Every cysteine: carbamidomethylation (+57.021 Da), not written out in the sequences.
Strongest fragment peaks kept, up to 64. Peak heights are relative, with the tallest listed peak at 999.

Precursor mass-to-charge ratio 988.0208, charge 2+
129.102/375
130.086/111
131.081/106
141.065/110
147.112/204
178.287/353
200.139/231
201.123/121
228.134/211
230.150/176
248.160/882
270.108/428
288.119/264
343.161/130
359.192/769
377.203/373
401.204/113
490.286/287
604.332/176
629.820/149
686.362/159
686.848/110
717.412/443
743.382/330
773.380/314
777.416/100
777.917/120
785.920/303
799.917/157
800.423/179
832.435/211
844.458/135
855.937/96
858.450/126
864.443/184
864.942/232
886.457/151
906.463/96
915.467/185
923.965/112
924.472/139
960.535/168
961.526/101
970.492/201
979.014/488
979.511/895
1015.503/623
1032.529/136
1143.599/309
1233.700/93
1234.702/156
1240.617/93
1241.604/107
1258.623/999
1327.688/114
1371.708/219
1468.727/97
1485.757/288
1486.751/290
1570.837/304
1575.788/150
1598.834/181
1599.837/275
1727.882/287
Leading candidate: ASELSERLEKDLNIETK
ID confidence: almost certain, 99%
Modifications: none
Chemical formula: C83H143N23O32
Calculated mass: 1974.0269 Da
Error: +0.0 ppm
Explained intensity: 84%
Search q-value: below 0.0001
From protein: Tudor domain-containing protein 6 (Tdrd6, P61407)
Location: 1750-1766
Species: Mus musculus
Neutral mass: 1974.027 Da
Order taken from the database: A1-E3, S5-R7
Annotated peaks:
- 129.102: y1-H2O
- 130.086: y1-NH3
- 131.081: a2
- 141.065: b2-H2O
- 147.112: y1
- 200.139: internal LN-CO
- 201.123: internal LS
- 228.134: internal LN
- 230.150: y2-H2O
- 248.160: y2
- 270.108: b3-H2O
- 288.119: b3
- 343.161: internal DLN
- 359.192: y3-H2O
- 377.203: y3
- 401.204: b4
- 490.286: y4
- 604.332: y5
- 629.820: b11(2+)
- 686.362: b12(2+)
- 717.412: y6
- 743.382: b13(2+)
- 773.380: b7
- 799.917: b14(2+)
- 800.423: b14(2+) 13C
- 832.435: y7
- 844.458: y14(2+)
- 855.937: b15-NH3(2+)
- 864.443: b15(2+)
- 864.942: b15(2+) 13C
- 886.457: b8
- 906.463: b16-NH3(2+)
- 960.535: y8
- 979.014: precursor-H2O(2+)
- 979.511: precursor-NH3(2+)
- 1015.503: b9
- 1143.599: b10
- 1240.617: b11-H2O
- 1241.604: b11-NH3
- 1258.623: b11
- 1371.708: b12
- 1468.727: b13-NH3
- 1485.757: b13
- 1486.751: b13 13C
- 1570.837: a14
- 1598.834: b14
- 1599.837: b14 13C
- 1727.882: b15

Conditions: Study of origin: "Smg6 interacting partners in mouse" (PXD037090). Derived from Mus musculus. The study asks how the NMD endonuclease SMG6 acts in male germ cells and whether it links to the chromatoid body and the piRNA pathway. Testis lysates from adult mice were immunoprecipitated with anti-SMG6, anti-SMG7 or rabbit IgG control, and the bound proteins were identified by mass spectrometry. Conditions of this sample: material: chromatoid body from testis; genotype: Smg6 germ-cell conditional knockout (Ngn3-Cre); extract: DDX4 immunoprecipitation (chromatoid body isolation). Cleavage enzyme: trypsin. Data were collected with HCD fragmentation on LTQ Orbitrap Elite.